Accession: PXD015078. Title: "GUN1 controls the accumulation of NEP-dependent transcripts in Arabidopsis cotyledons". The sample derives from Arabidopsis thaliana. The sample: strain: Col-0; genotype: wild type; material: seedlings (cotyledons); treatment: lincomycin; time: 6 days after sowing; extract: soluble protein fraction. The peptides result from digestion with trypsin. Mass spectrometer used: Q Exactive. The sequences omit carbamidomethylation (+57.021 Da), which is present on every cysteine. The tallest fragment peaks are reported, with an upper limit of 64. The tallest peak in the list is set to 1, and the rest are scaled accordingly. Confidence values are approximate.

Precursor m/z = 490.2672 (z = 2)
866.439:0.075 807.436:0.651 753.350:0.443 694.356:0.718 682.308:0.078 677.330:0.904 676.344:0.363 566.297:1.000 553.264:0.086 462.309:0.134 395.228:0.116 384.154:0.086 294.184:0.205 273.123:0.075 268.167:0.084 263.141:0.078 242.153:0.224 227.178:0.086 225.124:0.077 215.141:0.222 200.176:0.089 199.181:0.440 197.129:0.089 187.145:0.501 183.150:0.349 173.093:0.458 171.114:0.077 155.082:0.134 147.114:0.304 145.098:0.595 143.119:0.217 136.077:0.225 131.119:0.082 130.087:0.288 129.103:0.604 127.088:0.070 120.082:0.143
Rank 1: ATLQGNTFK
Match confidence: 99%
Modifications: none
Calculated mass: 978.5134 Da
Explained intensity: 74%
Annotation:
- y1, 147.114
- y2, 294.184
- y3, 395.228
- y5, 566.297
- y6, 694.356
- y7, 807.436
- b2, 173.093
- y1-18, 129.103
- y1-17, 130.087
- y6-18, 676.344
- y6-17, 677.330
- b2-18, 155.082
- b3-18, 268.167
- a2, 145.098
- internal TL-28, 187.145
- internal TL-18, 197.129
- internal TL, 215.141
- internal LQ, 242.153
- internal GNT, 273.123
- F immonium, 120.082